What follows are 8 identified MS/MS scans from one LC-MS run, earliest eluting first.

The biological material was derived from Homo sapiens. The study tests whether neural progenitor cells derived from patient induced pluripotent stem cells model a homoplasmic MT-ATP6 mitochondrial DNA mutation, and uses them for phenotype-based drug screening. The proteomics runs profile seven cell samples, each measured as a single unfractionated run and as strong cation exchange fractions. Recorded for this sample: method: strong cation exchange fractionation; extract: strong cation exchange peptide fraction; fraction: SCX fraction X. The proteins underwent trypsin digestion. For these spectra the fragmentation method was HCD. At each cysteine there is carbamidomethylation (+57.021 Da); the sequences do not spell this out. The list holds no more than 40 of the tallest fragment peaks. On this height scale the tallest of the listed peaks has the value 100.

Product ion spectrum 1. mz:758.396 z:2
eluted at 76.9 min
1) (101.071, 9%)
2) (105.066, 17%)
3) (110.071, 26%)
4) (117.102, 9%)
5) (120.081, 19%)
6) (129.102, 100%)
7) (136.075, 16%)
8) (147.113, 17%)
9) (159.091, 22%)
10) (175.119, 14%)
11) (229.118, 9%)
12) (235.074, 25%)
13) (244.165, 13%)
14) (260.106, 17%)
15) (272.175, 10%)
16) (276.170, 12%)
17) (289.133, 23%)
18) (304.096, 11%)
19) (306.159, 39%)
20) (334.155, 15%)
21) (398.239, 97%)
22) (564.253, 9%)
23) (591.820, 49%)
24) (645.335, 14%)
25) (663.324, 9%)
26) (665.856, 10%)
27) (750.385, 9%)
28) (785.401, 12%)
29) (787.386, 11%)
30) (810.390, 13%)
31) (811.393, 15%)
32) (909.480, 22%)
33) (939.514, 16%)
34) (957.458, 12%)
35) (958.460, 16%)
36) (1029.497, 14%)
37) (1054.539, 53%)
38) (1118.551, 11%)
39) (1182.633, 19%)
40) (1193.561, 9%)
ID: WFKN(+0.98)GEEIIPGPK
Certainty: 0.99
Next best: none close
Cleavages seen: 6 of 12
Species: Homo sapiens
Ion assignments:
1) (101.071, 9%) [n/a]
2) (105.066, 17%) [n/a]
3) (110.071, 26%) [n/a]
4) (117.102, 9%) [n/a]
5) (120.081, 19%) [imm(F)]
6) (129.102, 100%) [y1-18]
7) (136.075, 16%) [n/a]
8) (147.113, 17%) [y1]
9) (159.091, 22%) [imm(W)]
10) (175.119, 14%) [n/a]
11) (229.118, 9%) [n/a]
12) (235.074, 25%) [n/a]
13) (244.165, 13%) [y2]
14) (260.106, 17%) [n/a]
15) (272.175, 10%) [n/a]
16) (276.170, 12%) [internal-FK]
17) (289.133, 23%) [n/a]
18) (304.096, 11%) [n/a]
19) (306.159, 39%) [a2]
20) (334.155, 15%) [b2]
21) (398.239, 97%) [y4]
22) (564.253, 9%) [n/a]
23) (591.820, 49%) [y11(2+)]
24) (645.335, 14%) [n/a]
25) (663.324, 9%) [n/a]
26) (665.856, 10%) [n/a]
27) (750.385, 9%) [n/a]
28) (785.401, 12%) [n/a]
29) (787.386, 11%) [n/a]
30) (810.390, 13%) [n/a]
31) (811.393, 15%) [n/a]
32) (909.480, 22%) [n/a]
33) (939.514, 16%) [y9]
34) (957.458, 12%) [n/a]
35) (958.460, 16%) [n/a]
36) (1029.497, 14%) [n/a]
37) (1054.539, 53%) [y10]
38) (1118.551, 11%) [b9]
39) (1182.633, 19%) [y11]
40) (1193.561, 9%) [n/a]

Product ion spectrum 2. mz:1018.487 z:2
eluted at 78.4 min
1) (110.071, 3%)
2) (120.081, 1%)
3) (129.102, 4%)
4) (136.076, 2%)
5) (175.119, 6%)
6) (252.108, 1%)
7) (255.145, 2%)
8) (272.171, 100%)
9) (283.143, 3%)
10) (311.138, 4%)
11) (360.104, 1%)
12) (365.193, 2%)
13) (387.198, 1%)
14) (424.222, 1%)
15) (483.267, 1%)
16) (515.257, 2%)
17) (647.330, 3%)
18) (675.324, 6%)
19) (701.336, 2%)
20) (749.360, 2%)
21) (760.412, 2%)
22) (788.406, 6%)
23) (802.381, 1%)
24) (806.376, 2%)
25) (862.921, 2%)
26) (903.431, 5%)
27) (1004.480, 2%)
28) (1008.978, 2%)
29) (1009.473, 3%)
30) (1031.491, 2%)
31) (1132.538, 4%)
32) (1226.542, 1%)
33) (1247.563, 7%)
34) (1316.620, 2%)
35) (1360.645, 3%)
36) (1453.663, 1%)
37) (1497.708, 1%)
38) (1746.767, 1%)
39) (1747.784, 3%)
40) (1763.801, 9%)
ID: YFLNHIDQTTTWQDPR picked at isotope +1
Certainty: 0.90
Next best: none close
Cleavages seen: 14 of 15
Species: Homo sapiens
Ion assignments:
1) (110.071, 3%) [imm(H)]
2) (120.081, 1%) [imm(F)]
3) (129.102, 4%) [n/a]
4) (136.076, 2%) [imm(Y)]
5) (175.119, 6%) [y1]
6) (252.108, 1%) [internal-NH]
7) (255.145, 2%) [y2-17]
8) (272.171, 100%) [y2]
9) (283.143, 3%) [a2]
10) (311.138, 4%) [b2]
11) (360.104, 1%) [n/a]
12) (365.193, 2%) [internal-LNH]
13) (387.198, 1%) [y3]
14) (424.222, 1%) [b3]
15) (483.267, 1%) [n/a]
16) (515.257, 2%) [y4]
17) (647.330, 3%) [a5]
18) (675.324, 6%) [b5]
19) (701.336, 2%) [y5]
20) (749.360, 2%) [y12(2+)]
21) (760.412, 2%) [a6]
22) (788.406, 6%) [b6]
23) (802.381, 1%) [y6]
24) (806.376, 2%) [y13(2+)]
25) (862.921, 2%) [y14(2+)]
26) (903.431, 5%) [b7]
27) (1004.480, 2%) [y8]
28) (1008.978, 2%) [p-18(2+)]
29) (1009.473, 3%) [p-17(2+)]
30) (1031.491, 2%) [b8]
31) (1132.538, 4%) [b9]
32) (1226.542, 1%) [n/a]
33) (1247.563, 7%) [y10]
34) (1316.620, 2%) [b11-18]
35) (1360.645, 3%) [y11]
36) (1453.663, 1%) [n/a]
37) (1497.708, 1%) [y12]
38) (1746.767, 1%) [b14-17]
39) (1747.784, 3%) [b14-17 iso1]
40) (1763.801, 9%) [b14]

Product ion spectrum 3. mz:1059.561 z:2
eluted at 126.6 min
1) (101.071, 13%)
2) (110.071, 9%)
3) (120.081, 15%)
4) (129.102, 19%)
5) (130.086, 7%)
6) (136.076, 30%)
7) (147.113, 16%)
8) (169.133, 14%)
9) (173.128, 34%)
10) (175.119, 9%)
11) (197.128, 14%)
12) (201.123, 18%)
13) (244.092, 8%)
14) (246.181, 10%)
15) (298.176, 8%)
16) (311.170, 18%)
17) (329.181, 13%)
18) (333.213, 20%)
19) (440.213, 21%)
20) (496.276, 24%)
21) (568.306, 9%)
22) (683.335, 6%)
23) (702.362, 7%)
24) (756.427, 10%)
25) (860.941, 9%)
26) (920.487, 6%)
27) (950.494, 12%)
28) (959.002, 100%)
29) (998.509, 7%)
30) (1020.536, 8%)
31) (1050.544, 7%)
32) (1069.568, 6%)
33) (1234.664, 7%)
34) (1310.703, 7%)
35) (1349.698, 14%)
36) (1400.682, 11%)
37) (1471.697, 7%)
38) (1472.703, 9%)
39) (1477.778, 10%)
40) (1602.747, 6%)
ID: SIPVNEKDTLTYFIYSVK picked at isotope +1
Certainty: 0.90
Next best: none close
Cleavages seen: 12 of 17
Species: Homo sapiens
Ion assignments:
1) (101.071, 13%) [n/a]
2) (110.071, 9%) [n/a]
3) (120.081, 15%) [imm(F)]
4) (129.102, 19%) [y1-18]
5) (130.086, 7%) [y1-17]
6) (136.076, 30%) [imm(Y)]
7) (147.113, 16%) [y1]
8) (169.133, 14%) [internal-PV-28]
9) (173.128, 34%) [a2]
10) (175.119, 9%) [n/a]
11) (197.128, 14%) [internal-PV]
12) (201.123, 18%) [b2]
13) (244.092, 8%) [internal-NE]
14) (246.181, 10%) [y2]
15) (298.176, 8%) [b3]
16) (311.170, 18%) [internal-PVN]
17) (329.181, 13%) [n/a]
18) (333.213, 20%) [y3]
19) (440.213, 21%) [internal-PVNE]
20) (496.276, 24%) [y4]
21) (568.306, 9%) [internal-PVNEK]
22) (683.335, 6%) [internal-PVNEKD]
23) (702.362, 7%) [n/a]
24) (756.427, 10%) [y6]
25) (860.941, 9%) [y14(2+)]
26) (920.487, 6%) [n/a]
27) (950.494, 12%) [y16-17(2+)]
28) (959.002, 100%) [y16(2+)]
29) (998.509, 7%) [n/a]
30) (1020.536, 8%) [y8]
31) (1050.544, 7%) [p-17(2+)]
32) (1069.568, 6%) [n/a]
33) (1234.664, 7%) [y10]
34) (1310.703, 7%) [n/a]
35) (1349.698, 14%) [y11]
36) (1400.682, 11%) [n/a]
37) (1471.697, 7%) [n/a]
38) (1472.703, 9%) [n/a]
39) (1477.778, 10%) [y12]
40) (1602.747, 6%) [n/a]

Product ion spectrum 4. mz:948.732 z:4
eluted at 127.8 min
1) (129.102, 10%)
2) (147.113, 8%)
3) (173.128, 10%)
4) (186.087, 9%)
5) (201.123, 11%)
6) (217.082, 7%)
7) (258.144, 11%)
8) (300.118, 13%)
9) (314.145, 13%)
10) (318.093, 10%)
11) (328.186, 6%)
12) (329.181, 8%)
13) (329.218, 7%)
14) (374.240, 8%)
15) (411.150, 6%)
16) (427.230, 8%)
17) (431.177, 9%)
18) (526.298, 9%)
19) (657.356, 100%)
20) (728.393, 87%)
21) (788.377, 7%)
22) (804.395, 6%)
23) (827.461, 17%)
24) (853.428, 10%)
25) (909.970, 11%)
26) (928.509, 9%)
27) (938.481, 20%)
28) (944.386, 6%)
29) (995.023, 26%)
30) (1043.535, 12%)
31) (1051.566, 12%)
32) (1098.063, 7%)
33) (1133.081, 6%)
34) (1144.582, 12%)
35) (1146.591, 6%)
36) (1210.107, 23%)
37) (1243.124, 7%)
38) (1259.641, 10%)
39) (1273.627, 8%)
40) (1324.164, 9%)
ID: GQQLVMMPNKHNVEVLGILSDDVETDTVAPGENLK picked at isotope +1
Certainty: 0.90
Next best: none close
Cleavages seen: 20 of 34
Species: Homo sapiens
Ion assignments:
1) (129.102, 10%) [y1-18]
2) (147.113, 8%) [y1]
3) (173.128, 10%) [internal-LS-28]
4) (186.087, 9%) [b2]
5) (201.123, 11%) [internal-LS]
6) (217.082, 7%) [internal-TD]
7) (258.144, 11%) [n/a]
8) (300.118, 13%) [n/a]
9) (314.145, 13%) [b3]
10) (318.093, 10%) [internal-SDD]
11) (328.186, 6%) [internal-VEV]
12) (329.181, 8%) [y6(2+)]
13) (329.218, 7%) [n/a]
14) (374.240, 8%) [y3]
15) (411.150, 6%) [n/a]
16) (427.230, 8%) [b4]
17) (431.177, 9%) [internal-LSDD]
18) (526.298, 9%) [b5]
19) (657.356, 100%) [y6]
20) (728.393, 87%) [y7]
21) (788.377, 7%) [b7]
22) (804.395, 6%) [n/a]
23) (827.461, 17%) [y8]
24) (853.428, 10%) [b15(2+)]
25) (909.970, 11%) [b16(2+)]
26) (928.509, 9%) [y9]
27) (938.481, 20%) [b17(2+)]
28) (944.386, 6%) [n/a]
29) (995.023, 26%) [b18(2+)]
30) (1043.535, 12%) [y10]
31) (1051.566, 12%) [b19(2+)]
32) (1098.063, 7%) [n/a]
33) (1133.081, 6%) [n/a]
34) (1144.582, 12%) [y11]
35) (1146.591, 6%) [n/a]
36) (1210.107, 23%) [b22(2+)]
37) (1243.124, 7%) [n/a]
38) (1259.641, 10%) [b23(2+)]
39) (1273.627, 8%) [y12]
40) (1324.164, 9%) [b24(2+)]

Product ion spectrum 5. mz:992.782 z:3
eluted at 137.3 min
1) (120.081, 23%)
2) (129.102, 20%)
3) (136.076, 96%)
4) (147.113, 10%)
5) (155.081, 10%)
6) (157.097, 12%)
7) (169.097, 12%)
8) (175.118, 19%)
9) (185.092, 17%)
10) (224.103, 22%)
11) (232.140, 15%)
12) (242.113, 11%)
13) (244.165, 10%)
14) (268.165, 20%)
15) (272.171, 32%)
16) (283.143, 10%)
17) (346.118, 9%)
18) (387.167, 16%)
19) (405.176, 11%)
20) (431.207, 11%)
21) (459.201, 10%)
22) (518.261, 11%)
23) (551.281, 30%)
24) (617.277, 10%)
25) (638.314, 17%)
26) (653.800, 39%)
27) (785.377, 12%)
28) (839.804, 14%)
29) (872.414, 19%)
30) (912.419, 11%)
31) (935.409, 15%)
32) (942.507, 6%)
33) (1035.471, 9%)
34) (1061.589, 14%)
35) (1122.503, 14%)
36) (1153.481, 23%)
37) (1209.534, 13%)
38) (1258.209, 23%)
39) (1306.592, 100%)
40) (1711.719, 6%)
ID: SMPAVMMQNYPGSYLPSSYSFSPYGSK
Certainty: 0.90
Next best: none close
Cleavages seen: 12 of 26
Species: Homo sapiens
Ion assignments:
1) (120.081, 23%) [imm(F)]
2) (129.102, 20%) [y1-18]
3) (136.076, 96%) [imm(Y)]
4) (147.113, 10%) [y1]
5) (155.081, 10%) [internal-PG]
6) (157.097, 12%) [internal-PS-28]
7) (169.097, 12%) [internal-PA]
8) (175.118, 19%) [n/a]
9) (185.092, 17%) [internal-PS]
10) (224.103, 22%) [internal-PGS-18]
11) (232.140, 15%) [n/a]
12) (242.113, 11%) [internal-PGS]
13) (244.165, 10%) [n/a]
14) (268.165, 20%) [internal-PAV]
15) (272.171, 32%) [n/a]
16) (283.143, 10%) [n/a]
17) (346.118, 9%) [n/a]
18) (387.167, 16%) [b4]
19) (405.176, 11%) [internal-YPGS]
20) (431.207, 11%) [n/a]
21) (459.201, 10%) [n/a]
22) (518.261, 11%) [internal-PGSYL]
23) (551.281, 30%) [y5]
24) (617.277, 10%) [b6]
25) (638.314, 17%) [y6]
26) (653.800, 39%) [y12(2+)]
27) (785.377, 12%) [y7]
28) (839.804, 14%) [n/a]
29) (872.414, 19%) [y8]
30) (912.419, 11%) [y17(2+)]
31) (935.409, 15%) [n/a]
32) (942.507, 6%) [n/a]
33) (1035.471, 9%) [y9]
34) (1061.589, 14%) [n/a]
35) (1122.503, 14%) [y10]
36) (1153.481, 23%) [b10]
37) (1209.534, 13%) [y11]
38) (1258.209, 23%) [n/a]
39) (1306.592, 100%) [y12]
40) (1711.719, 6%) [n/a]

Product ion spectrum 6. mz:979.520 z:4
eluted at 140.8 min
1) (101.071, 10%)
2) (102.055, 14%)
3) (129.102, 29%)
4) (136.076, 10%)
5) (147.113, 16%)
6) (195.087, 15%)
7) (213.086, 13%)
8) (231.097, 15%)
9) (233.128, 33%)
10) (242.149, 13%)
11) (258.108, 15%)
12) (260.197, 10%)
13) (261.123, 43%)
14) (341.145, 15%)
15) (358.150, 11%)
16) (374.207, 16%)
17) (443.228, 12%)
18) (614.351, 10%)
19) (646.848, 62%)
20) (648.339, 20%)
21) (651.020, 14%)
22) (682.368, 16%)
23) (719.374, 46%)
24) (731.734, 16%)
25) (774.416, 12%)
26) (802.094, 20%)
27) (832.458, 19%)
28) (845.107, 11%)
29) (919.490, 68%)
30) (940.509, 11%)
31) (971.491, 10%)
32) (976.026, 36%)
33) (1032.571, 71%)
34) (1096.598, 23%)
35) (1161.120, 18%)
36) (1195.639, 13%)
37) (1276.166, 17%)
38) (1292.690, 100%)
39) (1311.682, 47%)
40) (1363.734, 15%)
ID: KVSGIKEEIKEPENINAALQETEAPYISIACDLIK picked at isotope +1
Certainty: 0.90
Next best: none close
Cleavages seen: 14 of 34
Species: Homo sapiens
Ion assignments:
1) (101.071, 10%) [imm(Q)]
2) (102.055, 14%) [imm(E)]
3) (129.102, 29%) [y1-18]
4) (136.076, 10%) [imm(Y)]
5) (147.113, 16%) [y1]
6) (195.087, 15%) [n/a]
7) (213.086, 13%) [internal-ET-18]
8) (231.097, 15%) [internal-ET]
9) (233.128, 33%) [internal-PY-28]
10) (242.149, 13%) [internal-LQ]
11) (258.108, 15%) [internal-QE]
12) (260.197, 10%) [y2]
13) (261.123, 43%) [internal-PY]
14) (341.145, 15%) [internal-PEN]
15) (358.150, 11%) [n/a]
16) (374.207, 16%) [internal-PYI]
17) (443.228, 12%) [n/a]
18) (614.351, 10%) [n/a]
19) (646.848, 62%) [y11(2+)]
20) (648.339, 20%) [y5]
21) (651.020, 14%) [b18(3+)]
22) (682.368, 16%) [y12(2+)]
23) (719.374, 46%) [y6]
24) (731.734, 16%) [n/a]
25) (774.416, 12%) [b21(3+)]
26) (802.094, 20%) [n/a]
27) (832.458, 19%) [y7]
28) (845.107, 11%) [n/a]
29) (919.490, 68%) [y8]
30) (940.509, 11%) [b17(2+)]
31) (971.491, 10%) [n/a]
32) (976.026, 36%) [b18(2+)]
33) (1032.571, 71%) [y9]
34) (1096.598, 23%) [b20(2+)]
35) (1161.120, 18%) [b21(2+)]
36) (1195.639, 13%) [y10]
37) (1276.166, 17%) [b23(2+)]
38) (1292.690, 100%) [y11]
39) (1311.682, 47%) [b24(2+)]
40) (1363.734, 15%) [y12]

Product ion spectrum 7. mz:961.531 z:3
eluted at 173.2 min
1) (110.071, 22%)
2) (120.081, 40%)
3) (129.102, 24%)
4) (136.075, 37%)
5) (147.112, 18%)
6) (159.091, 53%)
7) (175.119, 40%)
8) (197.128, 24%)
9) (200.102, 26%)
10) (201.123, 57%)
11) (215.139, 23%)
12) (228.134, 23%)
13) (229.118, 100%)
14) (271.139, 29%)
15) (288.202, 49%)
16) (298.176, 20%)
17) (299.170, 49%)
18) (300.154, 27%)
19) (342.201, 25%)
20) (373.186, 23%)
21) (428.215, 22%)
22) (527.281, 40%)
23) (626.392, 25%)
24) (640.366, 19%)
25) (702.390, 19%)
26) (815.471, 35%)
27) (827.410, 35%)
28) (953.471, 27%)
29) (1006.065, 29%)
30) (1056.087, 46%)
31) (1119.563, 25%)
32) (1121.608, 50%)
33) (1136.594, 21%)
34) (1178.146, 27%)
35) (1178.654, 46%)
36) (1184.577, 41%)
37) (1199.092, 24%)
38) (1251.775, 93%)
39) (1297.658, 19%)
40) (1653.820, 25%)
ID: VELNALMTDETISNVPILILGNKIDR picked at isotope +1
Certainty: 0.90
Next best: none close
Cleavages seen: 9 of 25
Species: Homo sapiens
Ion assignments:
1) (110.071, 22%) [n/a]
2) (120.081, 40%) [n/a]
3) (129.102, 24%) [n/a]
4) (136.075, 37%) [n/a]
5) (147.112, 18%) [n/a]
6) (159.091, 53%) [n/a]
7) (175.119, 40%) [y1]
8) (197.128, 24%) [internal-VP]
9) (200.102, 26%) [n/a]
10) (201.123, 57%) [a2]
11) (215.139, 23%) [internal-TI]
12) (228.134, 23%) [internal-LN]
13) (229.118, 100%) [b2]
14) (271.139, 29%) [n/a]
15) (288.202, 49%) [n/a]
16) (298.176, 20%) [n/a]
17) (299.170, 49%) [internal-LNA]
18) (300.154, 27%) [n/a]
19) (342.201, 25%) [b3]
20) (373.186, 23%) [n/a]
21) (428.215, 22%) [internal-ELNA]
22) (527.281, 40%) [b5]
23) (626.392, 25%) [y11(2+)]
24) (640.366, 19%) [b6]
25) (702.390, 19%) [y6]
26) (815.471, 35%) [y7]
27) (827.410, 35%) [n/a]
28) (953.471, 27%) [n/a]
29) (1006.065, 29%) [n/a]
30) (1056.087, 46%) [y19(2+)]
31) (1119.563, 25%) [n/a]
32) (1121.608, 50%) [y20(2+)]
33) (1136.594, 21%) [n/a]
34) (1178.146, 27%) [y21(2+)]
35) (1178.654, 46%) [y21(2+) iso1]
36) (1184.577, 41%) [n/a]
37) (1199.092, 24%) [n/a]
38) (1251.775, 93%) [y11]
39) (1297.658, 19%) [n/a]
40) (1653.820, 25%) [n/a]

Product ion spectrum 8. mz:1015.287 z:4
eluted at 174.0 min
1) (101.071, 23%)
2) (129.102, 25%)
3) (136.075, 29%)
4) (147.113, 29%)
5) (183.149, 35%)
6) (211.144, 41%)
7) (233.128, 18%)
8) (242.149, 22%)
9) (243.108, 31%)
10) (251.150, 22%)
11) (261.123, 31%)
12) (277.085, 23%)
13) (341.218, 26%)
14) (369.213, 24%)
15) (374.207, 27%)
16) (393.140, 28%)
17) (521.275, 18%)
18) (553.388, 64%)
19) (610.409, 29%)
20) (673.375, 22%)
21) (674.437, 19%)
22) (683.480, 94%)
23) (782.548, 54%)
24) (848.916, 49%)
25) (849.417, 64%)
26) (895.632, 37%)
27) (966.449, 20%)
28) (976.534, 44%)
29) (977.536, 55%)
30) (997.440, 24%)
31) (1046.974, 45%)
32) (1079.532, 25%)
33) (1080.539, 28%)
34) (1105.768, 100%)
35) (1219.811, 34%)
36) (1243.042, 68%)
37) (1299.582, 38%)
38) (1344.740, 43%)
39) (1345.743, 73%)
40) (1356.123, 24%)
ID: YPLFASGSDDGSVIVCHGMVYNDLLQNPLLVPVKVLK
Certainty: 0.90
Next best: none close
Cleavages seen: 14 of 36
Species: Homo sapiens
Ion assignments:
1) (101.071, 23%) [imm(Q)]
2) (129.102, 25%) [y1-18]
3) (136.075, 29%) [imm(Y)]
4) (147.113, 29%) [y1]
5) (183.149, 35%) [internal-PL-28]
6) (211.144, 41%) [internal-PL]
7) (233.128, 18%) [a2]
8) (242.149, 22%) [internal-LQ]
9) (243.108, 31%) [internal-QN]
10) (251.150, 22%) [n/a]
11) (261.123, 31%) [b2]
12) (277.085, 23%) [n/a]
13) (341.218, 26%) [n/a]
14) (369.213, 24%) [n/a]
15) (374.207, 27%) [b3]
16) (393.140, 28%) [internal-YND]
17) (521.275, 18%) [b4]
18) (553.388, 64%) [y10(2+)]
19) (610.409, 29%) [y11(2+)]
20) (673.375, 22%) [n/a]
21) (674.437, 19%) [y12(2+)]
22) (683.480, 94%) [y6]
23) (782.548, 54%) [y7]
24) (848.916, 49%) [n/a]
25) (849.417, 64%) [n/a]
26) (895.632, 37%) [y8]
27) (966.449, 20%) [n/a]
28) (976.534, 44%) [n/a]
29) (977.536, 55%) [n/a]
30) (997.440, 24%) [b19(2+)]
31) (1046.974, 45%) [b20(2+)]
32) (1079.532, 25%) [n/a]
33) (1080.539, 28%) [n/a]
34) (1105.768, 100%) [y10]
35) (1219.811, 34%) [y11]
36) (1243.042, 68%) [b23(2+)]
37) (1299.582, 38%) [b24(2+)]
38) (1344.740, 43%) [n/a]
39) (1345.743, 73%) [n/a]
40) (1356.123, 24%) [b25(2+)]